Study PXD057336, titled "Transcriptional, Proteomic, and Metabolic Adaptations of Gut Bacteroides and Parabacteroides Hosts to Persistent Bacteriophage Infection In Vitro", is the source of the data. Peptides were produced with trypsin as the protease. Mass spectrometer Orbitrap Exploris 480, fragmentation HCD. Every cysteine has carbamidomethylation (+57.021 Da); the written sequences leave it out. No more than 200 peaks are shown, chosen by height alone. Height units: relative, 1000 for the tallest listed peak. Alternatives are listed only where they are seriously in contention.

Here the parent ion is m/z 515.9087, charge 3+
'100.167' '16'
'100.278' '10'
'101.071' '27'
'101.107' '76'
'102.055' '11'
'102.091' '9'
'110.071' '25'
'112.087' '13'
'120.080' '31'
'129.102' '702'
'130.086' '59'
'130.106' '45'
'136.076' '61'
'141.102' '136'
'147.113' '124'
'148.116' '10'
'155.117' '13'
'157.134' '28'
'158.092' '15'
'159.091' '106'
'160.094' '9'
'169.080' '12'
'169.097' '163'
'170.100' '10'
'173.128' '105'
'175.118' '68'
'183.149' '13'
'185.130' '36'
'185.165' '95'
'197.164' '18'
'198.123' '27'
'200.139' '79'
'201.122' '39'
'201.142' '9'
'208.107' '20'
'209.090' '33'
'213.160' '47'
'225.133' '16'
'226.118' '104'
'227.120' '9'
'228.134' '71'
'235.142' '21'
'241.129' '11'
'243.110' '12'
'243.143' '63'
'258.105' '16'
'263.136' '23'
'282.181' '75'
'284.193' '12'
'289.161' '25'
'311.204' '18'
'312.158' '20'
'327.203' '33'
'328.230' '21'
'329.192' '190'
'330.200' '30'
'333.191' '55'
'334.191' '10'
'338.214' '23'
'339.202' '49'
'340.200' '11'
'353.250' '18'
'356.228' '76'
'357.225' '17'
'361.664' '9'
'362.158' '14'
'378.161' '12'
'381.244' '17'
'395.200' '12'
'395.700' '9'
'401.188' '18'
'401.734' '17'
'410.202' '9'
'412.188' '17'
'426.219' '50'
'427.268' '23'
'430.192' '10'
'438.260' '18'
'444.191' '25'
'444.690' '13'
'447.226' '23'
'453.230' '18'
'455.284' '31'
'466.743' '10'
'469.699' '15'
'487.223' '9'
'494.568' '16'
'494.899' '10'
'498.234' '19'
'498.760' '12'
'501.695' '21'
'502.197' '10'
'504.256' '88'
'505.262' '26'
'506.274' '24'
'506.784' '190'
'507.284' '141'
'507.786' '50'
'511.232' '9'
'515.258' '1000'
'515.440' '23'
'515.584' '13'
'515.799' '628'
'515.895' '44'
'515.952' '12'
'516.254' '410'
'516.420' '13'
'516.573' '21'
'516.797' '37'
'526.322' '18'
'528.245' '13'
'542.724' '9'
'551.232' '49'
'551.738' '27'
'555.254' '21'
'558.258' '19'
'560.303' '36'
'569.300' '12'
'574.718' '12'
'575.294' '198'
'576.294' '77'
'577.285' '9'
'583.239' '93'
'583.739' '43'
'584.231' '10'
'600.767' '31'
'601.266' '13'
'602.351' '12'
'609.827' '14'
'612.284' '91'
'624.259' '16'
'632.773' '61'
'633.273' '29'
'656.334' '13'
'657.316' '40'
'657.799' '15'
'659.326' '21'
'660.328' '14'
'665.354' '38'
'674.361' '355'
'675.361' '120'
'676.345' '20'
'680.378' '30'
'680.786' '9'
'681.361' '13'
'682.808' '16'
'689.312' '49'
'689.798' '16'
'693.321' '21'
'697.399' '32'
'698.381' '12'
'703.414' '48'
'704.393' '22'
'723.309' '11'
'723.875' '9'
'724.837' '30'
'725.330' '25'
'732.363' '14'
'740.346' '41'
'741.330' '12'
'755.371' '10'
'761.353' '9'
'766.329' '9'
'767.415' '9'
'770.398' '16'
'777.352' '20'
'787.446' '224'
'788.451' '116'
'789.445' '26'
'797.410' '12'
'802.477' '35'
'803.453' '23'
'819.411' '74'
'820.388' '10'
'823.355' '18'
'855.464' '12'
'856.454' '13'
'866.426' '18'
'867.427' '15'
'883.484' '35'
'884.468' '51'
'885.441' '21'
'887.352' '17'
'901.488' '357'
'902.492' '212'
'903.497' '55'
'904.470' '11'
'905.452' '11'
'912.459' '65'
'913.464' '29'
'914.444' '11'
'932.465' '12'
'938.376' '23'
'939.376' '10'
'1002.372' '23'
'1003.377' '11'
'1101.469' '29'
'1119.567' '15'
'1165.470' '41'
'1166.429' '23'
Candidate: PALVYDM[+15.9949]QGEHNR (99%)
Theoretical neutral mass: 1544.7042 Da | Precursor error: +0.1 ppm | Share of listed intensity explained: 14% | Bonds covered: 12 of 12 | Protein: OmpA family protein (DWX27_07550, A0A3E4KW00) | Position in protein: 163-175 | Measured neutral mass: 1544.704 Da
Fragment ions: b2 = 169.097 | a2 = 141.102 | y9++ = 583.239 | y5 = 612.284 | b3 = 282.181 | y1 = 175.118 | y10++ = 632.773 | imm Y = 136.076 | y3 = 426.219 | y11++ = 689.312 | y9++ 13C = 583.739 | y9 = 1165.470 | y6 = 740.346 | y11-CH4SO++ = 657.316 | y12++ = 724.837 | y9-CH4SO = 1101.469 | y10++ 13C = 633.273 | imm Q = 101.071 | imm H = 110.071 | y7++ = 444.191 | y2 = 289.161 | y4 = 555.254 | y8++ = 501.695 | b6 = 659.326 | b4 = 381.244 | y10-NH3++ = 624.259 | y1-NH3 = 158.092 | y6-NH3++ = 362.158 | b6 13C = 660.328 | y7++ 13C = 444.690 | imm R-NH3 = 112.087 | y9-NH3++ = 574.718 | imm E = 102.055 | y6-NH3 = 723.309 | b2 13C = 170.100 | y8++ 13C = 502.197 | y6-H2O++ = 361.664